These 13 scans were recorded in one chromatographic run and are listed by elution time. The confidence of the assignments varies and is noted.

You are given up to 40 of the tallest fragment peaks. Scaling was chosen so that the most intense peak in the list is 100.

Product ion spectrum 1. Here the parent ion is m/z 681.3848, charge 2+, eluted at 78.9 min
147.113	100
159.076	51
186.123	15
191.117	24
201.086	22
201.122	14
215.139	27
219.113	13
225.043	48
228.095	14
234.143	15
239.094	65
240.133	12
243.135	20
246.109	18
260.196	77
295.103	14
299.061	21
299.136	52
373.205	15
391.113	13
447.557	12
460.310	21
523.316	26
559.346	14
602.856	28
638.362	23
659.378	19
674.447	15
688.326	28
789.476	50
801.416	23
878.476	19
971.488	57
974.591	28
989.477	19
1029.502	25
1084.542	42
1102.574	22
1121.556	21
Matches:
1) SASAAK[+57.0215]DITSLIK (moderate)
Measured neutral mass: 1360.755 Da
Fragment assignments: y1 at 147.113 | b2 at 159.076 | internal-SL at 201.122 | internal-IT at 215.139 | b3-H2O at 228.095 | b3 at 246.109 | y2 at 260.196 | b4-H2O at 299.136 | y4 at 460.310 | y9++ at 523.316 | y6 at 674.447 | b7 at 688.326 | y7 at 789.476 | b8 at 801.416 | b10-H2O at 971.488 | y8 at 974.591 | b10 at 989.477 | b11-H2O at 1084.542 | b11 at 1102.574

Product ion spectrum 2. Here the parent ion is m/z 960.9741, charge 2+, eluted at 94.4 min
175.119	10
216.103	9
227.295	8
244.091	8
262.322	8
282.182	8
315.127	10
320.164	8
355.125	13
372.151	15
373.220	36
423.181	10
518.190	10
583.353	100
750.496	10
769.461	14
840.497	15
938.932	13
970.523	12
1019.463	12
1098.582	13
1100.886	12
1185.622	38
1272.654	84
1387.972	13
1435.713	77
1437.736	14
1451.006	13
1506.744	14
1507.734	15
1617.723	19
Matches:
1) IGNEAYSSEEASVPLPTR picked at isotope +1 (very high)
Monoisotopic mass: 1918.9272 Da
Backbone bonds with an ion: 10 of 17
Taxon: Bdellovibrio bacteriovorus
Measured neutral mass: 1919.934 Da (M+1 peak)
Fragment assignments: y1 at 175.119 | internal-NE at 244.091 | internal-GNEA at 372.151 | y3 at 373.220 | y5 at 583.353 | y7 at 769.461 | y8 at 840.497 | y10 at 1098.582 | y11 at 1185.622 | y12 at 1272.654 | y13 at 1435.713 | y14 at 1506.744

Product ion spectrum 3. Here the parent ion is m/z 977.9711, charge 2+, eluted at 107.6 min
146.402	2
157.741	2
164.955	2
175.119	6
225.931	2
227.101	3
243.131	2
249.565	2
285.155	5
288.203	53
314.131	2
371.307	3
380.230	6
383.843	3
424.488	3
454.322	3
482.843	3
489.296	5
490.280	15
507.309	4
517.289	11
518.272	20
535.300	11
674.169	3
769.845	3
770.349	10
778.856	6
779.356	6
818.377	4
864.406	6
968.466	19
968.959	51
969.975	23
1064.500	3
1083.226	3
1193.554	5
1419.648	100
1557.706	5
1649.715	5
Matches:
1) QVGLHPEEYSFYTDLR picked at isotope +1 (high)
Monoisotopic mass: 1952.9268 Da
Backbone bonds with an ion: 7 of 15
Taxon: Bdellovibrio bacteriovorus
Measured neutral mass: 1953.928 Da (M+1 peak)
Fragment assignments: y1 at 175.119 | internal-PE at 227.101 | b3 at 285.155 | y2 at 288.203 | b4-H2O at 380.230 | b5-H2O at 517.289 | b5-NH3 at 518.272 | b5 at 535.300 | y12-H2O++ at 769.845 | y12-NH3++ at 770.349 | y12++ at 778.856 | y12++ isotope at 779.356 | precursor-H2O++ at 968.466 | precursor-NH3++ at 968.959 | y8 at 1064.500 | y9 at 1193.554 | y11 at 1419.648 | b14-NH3 at 1649.715

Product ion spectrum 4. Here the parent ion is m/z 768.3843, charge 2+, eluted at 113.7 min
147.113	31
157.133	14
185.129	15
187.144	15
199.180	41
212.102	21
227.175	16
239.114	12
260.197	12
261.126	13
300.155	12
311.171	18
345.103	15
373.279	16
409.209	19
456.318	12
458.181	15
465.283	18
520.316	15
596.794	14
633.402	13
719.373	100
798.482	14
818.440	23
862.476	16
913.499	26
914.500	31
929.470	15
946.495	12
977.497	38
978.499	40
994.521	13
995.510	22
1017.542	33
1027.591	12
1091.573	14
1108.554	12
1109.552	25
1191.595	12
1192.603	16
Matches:
1) LADSMAQVPNVFDK picked at isotope +1 (very high)
Monoisotopic mass: 1533.7497 Da
Backbone bonds with an ion: 8 of 13
Measured neutral mass: 1534.754 Da (M+1 peak)
Fragment assignments: y1 at 147.113 | a2 at 157.133 | b2 at 185.129 | b3 at 300.155 | internal-VPN at 311.171 | y3 at 409.209 | y6 at 719.373 | y7 at 818.440 | y8-NH3 at 929.470 | y8 at 946.495 | y9 at 1017.542 | b11-H2O at 1108.554 | b11-H2O isotope at 1109.552

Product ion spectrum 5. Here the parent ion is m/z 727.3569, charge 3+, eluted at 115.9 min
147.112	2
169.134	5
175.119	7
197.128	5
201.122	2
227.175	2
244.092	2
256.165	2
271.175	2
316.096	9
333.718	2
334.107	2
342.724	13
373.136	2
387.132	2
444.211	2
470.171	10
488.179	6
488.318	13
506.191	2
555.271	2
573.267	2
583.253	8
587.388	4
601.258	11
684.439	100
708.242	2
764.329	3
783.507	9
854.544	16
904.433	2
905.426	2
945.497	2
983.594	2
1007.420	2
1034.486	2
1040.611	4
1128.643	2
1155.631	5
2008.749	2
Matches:
1) EGM[+15.9949]ATIYNEN[+0.9840]GEAVPVTVLR (high)
Monoisotopic mass: 2179.0467 Da
Backbone bonds with an ion: 11 of 19
Taxon: Bdellovibrio bacteriovorus
Measured neutral mass: 2179.049 Da
Fragment assignments: internal-VP-CO at 169.134 | y1 at 175.119 | internal-VP at 197.128 | internal-VT at 201.122 | internal-NE at 244.092 | y2-NH3 at 271.175 | b3-H2O at 316.096 | y6-H2O++ at 333.718 | b3 at 334.107 | y6++ at 342.724 | internal-N[+0.9840]GEA at 373.136 | b4-H2O at 387.132 | b5-H2O at 488.179 | y4 at 488.318 | b5 at 506.191 | y5 at 587.388 | b6-H2O at 601.258 | y6 at 684.439 | b7-H2O at 764.329 | y7 at 783.507 | y8 at 854.544 | y9 at 983.594 | b9-H2O at 1007.420 | y10 at 1040.611 | y11 at 1155.631

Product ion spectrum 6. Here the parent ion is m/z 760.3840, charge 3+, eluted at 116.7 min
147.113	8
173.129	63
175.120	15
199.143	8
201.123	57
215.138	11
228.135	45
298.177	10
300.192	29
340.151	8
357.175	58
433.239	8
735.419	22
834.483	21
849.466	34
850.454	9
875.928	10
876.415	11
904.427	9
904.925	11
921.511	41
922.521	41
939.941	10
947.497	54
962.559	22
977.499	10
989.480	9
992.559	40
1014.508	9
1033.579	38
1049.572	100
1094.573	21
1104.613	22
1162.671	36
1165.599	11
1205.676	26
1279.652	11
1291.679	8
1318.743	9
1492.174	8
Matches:
1) TVVVAGPENMNAFPDFADRVK picked at isotope +2 (very high)
Monoisotopic mass: 2276.1260 Da
Backbone bonds with an ion: 12 of 20
Taxon: Bdellovibrio bacteriovorus
Measured neutral mass: 2278.130 Da (M+2 peak)
Fragment assignments: y1 at 147.113 | a2 at 173.129 | b2 at 201.123 | internal-VAG at 228.135 | b3 at 300.192 | y6 at 735.419 | y7 at 850.454 | y15++ at 875.928 | y16++ at 904.427 | y16++ isotope at 904.925 | y17++ at 939.941 | y8 at 947.497 | y18++ at 989.480 | y9 at 1094.573 | y10 at 1165.599 | y11 at 1279.652

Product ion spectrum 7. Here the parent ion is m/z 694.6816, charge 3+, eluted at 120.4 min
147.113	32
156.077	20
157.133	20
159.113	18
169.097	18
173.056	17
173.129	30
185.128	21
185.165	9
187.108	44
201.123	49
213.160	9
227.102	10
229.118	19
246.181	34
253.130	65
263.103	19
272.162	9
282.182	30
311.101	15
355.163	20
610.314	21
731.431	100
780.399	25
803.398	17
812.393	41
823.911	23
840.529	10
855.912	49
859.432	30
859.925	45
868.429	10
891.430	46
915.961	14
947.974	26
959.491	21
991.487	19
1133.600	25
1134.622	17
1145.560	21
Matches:
1) VSLASPEM[+15.9949]IREWSFGEVK picked at isotope +1 (high)
Monoisotopic mass: 2080.0299 Da
Backbone bonds with an ion: 7 of 17
Measured neutral mass: 2081.023 Da (M+1 peak)
Fragment assignments: y1 at 147.113 | a2 at 159.113 | b2-H2O at 169.097 | b2 at 187.108 | y2 at 246.181 | internal-SLA at 272.162 | b3-H2O at 282.182 | y13-CH4SO++ at 780.399 | y13++ at 812.393 | y14-CH4SO++ at 823.911 | y14++ at 855.912 | y15-CH4SO++ at 859.432 | y15++ at 891.430 | y16++ at 947.974 | y17-CH4SO++ at 959.491 | y17++ at 991.487

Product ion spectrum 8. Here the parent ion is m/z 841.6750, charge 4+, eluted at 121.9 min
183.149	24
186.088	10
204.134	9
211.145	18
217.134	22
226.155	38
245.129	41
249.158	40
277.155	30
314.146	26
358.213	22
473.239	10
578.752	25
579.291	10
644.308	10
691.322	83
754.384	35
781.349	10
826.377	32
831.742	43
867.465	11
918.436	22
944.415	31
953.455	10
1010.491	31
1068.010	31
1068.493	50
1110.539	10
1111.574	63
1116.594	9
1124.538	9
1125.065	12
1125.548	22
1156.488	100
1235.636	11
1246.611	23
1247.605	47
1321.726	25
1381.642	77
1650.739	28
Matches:
1) LYANQAPIPFLN[+0.9840]GALKPGDPKPDYSDFQER picked at isotope +1 (high)
Monoisotopic mass: 3361.6619 Da
Backbone bonds with an ion: 11 of 29
Taxon: Bdellovibrio bacteriovorus
Measured neutral mass: 3362.671 Da (M+1 peak)
Fragment assignments: internal-PI-CO at 183.149 | internal-AN at 186.088 | internal-PI at 211.145 | internal-PF-CO at 217.134 | internal-KP at 226.155 | internal-PF at 245.129 | a2 at 249.158 | b2 at 277.155 | internal-ANQ at 314.146 | internal-IPF at 358.213 | internal-PFLN[+0.9840] at 473.239 | y9++ at 578.752 | y4 at 579.291 | b6-NH3 at 644.308 | y11++ at 691.322 | y6 at 781.349 | y7 at 944.415 | y18++ at 1010.491 | y19++ at 1068.010 | y20++ at 1124.538 | y9 at 1156.488 | y22++ at 1246.611 | y11 at 1381.642 | y14 at 1650.739

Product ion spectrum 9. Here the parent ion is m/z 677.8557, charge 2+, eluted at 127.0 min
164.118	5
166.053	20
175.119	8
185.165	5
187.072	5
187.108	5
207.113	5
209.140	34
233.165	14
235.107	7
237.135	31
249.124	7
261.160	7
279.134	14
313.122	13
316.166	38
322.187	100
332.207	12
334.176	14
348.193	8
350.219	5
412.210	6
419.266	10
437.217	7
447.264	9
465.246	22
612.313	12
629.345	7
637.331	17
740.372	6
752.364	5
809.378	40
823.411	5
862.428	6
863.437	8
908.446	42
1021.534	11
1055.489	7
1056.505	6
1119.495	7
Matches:
1) VSFIVGDSLN[+0.9840]FR (very high)
Monoisotopic mass: 1353.6929 Da
Backbone bonds with an ion: 9 of 11
Measured neutral mass: 1353.697 Da
Fragment assignments: y1 at 175.119 | b2 at 187.108 | internal-SF-CO at 207.113 | internal-FI-CO at 233.165 | internal-SF at 235.107 | internal-FI at 261.160 | b3-H2O at 316.166 | y2 at 322.187 | b3 at 334.176 | internal-SFI at 348.193 | a4 at 419.266 | y3 at 437.217 | b4 at 447.264 | y5 at 637.331 | y6 at 752.364 | y7 at 809.378 | y8 at 908.446 | y9 at 1021.534

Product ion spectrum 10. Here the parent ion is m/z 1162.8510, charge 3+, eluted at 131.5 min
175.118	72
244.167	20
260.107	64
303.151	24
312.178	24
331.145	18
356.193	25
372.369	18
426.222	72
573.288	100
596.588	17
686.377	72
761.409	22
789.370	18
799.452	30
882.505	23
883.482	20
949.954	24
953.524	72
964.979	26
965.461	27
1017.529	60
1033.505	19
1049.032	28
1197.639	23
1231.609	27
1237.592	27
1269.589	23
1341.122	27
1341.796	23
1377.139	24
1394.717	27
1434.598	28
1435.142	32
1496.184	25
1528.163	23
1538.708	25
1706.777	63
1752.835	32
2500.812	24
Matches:
1) AGMATGEDAGSSGFGGYAFNQNYDVAM[+15.9949]LLFNHR picked at isotope +2 (moderate)
2) AGMATGEDAGSSGFGGYAFN[+0.9840]QNYDVAM[+15.9949]LLFNHR picked at isotope +1 (very low)
3) AGMATGEDAGSSGFGGYAFNQN[+0.9840]YDVAM[+15.9949]LLFNHR picked at isotope +1 (very low)
The 1 Da shift has two readings: isotope or deamidation.
Taxon: Bdellovibrio bacteriovorus
Measured neutral mass: 3485.531 Da (M+2 peak)
Fragment assignments for the first candidate: y1 at 175.118 | b3 at 260.107 | a4 at 303.151 | y2 at 312.178 | b4 at 331.145 | y3 at 426.222 | y4 at 573.288 | y5 at 686.377 | y6 at 799.452 | y8 at 1017.529 | y10 at 1231.609 | y24++ at 1341.122

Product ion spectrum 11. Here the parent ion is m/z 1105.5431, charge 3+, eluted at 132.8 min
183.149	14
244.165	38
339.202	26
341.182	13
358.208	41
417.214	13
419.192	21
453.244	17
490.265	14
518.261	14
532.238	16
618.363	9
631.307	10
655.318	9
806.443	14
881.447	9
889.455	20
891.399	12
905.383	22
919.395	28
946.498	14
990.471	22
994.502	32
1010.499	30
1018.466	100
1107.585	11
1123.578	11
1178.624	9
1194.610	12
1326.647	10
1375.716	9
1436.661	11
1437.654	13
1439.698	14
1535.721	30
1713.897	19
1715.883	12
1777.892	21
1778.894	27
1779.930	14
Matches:
1) VPYGVDGC[+57.0215]GIPTYGVPLQNM[+15.9949]AIGMSTFINPK picked at isotope +2 (moderate)
2) VPYGVDGC[+57.0215]GIPTYGVPLQNMAIGM[+15.9949]STFINPK picked at isotope +2 (very low)
These differ only in where the modification sits.
Taxon: Bdellovibrio bacteriovorus
Measured neutral mass: 3313.607 Da (M+2 peak)
Fragment assignments for the first candidate: y2 at 244.165 | internal-PLQ at 339.202 | y3-NH3 at 341.182 | y3 at 358.208 | b4 at 417.214 | internal-PTYG at 419.192 | internal-PLQN at 453.244 | internal-PTYGV at 518.261 | internal-PYGVD at 532.238 | y5 at 618.363 | b6 at 631.307 | y7 at 806.443 | y16++ at 889.455 | b9 at 905.383 | a10 at 990.471 | y9 at 994.502 | b10 at 1018.466 | y10 at 1107.585 | y11 at 1178.624 | b14 at 1436.661 | b14 isotope at 1437.654 | y13 at 1439.698 | b15 at 1535.721 | y16-CH4SO at 1713.897 | y16 at 1777.892 | y16 isotope at 1778.894

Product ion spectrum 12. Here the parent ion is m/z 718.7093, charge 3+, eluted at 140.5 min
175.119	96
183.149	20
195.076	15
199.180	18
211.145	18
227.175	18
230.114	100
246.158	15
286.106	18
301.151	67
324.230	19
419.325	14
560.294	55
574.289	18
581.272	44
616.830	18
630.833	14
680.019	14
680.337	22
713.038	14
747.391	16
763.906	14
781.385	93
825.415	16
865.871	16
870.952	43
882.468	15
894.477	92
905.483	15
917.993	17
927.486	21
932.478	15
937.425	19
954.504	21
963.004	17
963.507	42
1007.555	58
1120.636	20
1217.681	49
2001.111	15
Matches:
1) TQALGDSIIPIIITVYQDR + a calcium ion in place of two protons (+37.947 Da) (site open) (high)
Taxon: Bdellovibrio bacteriovorus
Measured neutral mass: 2153.106 Da
Fragment assignments: y1 at 175.119 | internal-IP-CO at 183.149 | internal-II-CO at 199.180 | internal-IP at 211.145 | internal-II at 227.175 | b2 at 230.114 | b3 at 301.151 | internal-IIP at 324.230 | y4 at 581.272 | y5 at 680.337 | precursor-NH3+++ at 713.038 | y6 at 781.385 | y15++ at 870.952 | y7 at 894.477 | y16++ at 927.486 | b9 at 937.425 | y17-NH3++ at 954.504 | y17++ at 963.004 | y8 at 1007.555 | y9 at 1120.636 | y10 at 1217.681

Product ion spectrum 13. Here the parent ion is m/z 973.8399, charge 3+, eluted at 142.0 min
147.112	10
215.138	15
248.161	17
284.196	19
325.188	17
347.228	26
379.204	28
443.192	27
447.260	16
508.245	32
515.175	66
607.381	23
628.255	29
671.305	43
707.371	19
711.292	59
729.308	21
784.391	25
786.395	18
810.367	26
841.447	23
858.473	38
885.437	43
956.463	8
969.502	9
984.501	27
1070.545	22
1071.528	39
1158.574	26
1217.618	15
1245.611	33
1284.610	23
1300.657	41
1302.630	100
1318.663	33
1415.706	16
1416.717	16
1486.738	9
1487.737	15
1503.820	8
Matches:
1) LGIYSPLNPDFTLALGSSSVTLYEMTK picked at isotope +2 (very high)
Monoisotopic mass: 2916.4831 Da
Backbone bonds with an ion: 20 of 26
Measured neutral mass: 2918.498 Da (M+2 peak)
Fragment assignments: y1 at 147.112 | internal-TL at 215.138 | y2 at 248.161 | b3 at 284.196 | internal-PLN at 325.188 | y3 at 379.204 | b4 at 447.260 | y4 at 508.245 | y5 at 671.305 | y6 at 784.391 | b8-NH3 at 841.447 | b8 at 858.473 | y7 at 885.437 | y8 at 984.501 | b10 at 1070.545 | y9 at 1071.528 | y10 at 1158.574 | b11 at 1217.618 | y11 at 1245.611 | y12-H2O at 1284.610 | b12-H2O at 1300.657 | y12 at 1302.630 | b12 at 1318.663 | y13 at 1415.706 | y13 isotope at 1416.717 | y14 at 1486.738 | y14 isotope at 1487.737

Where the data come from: Proteins were proteolysed with trypsin. For these spectra the fragmentation method was HCD.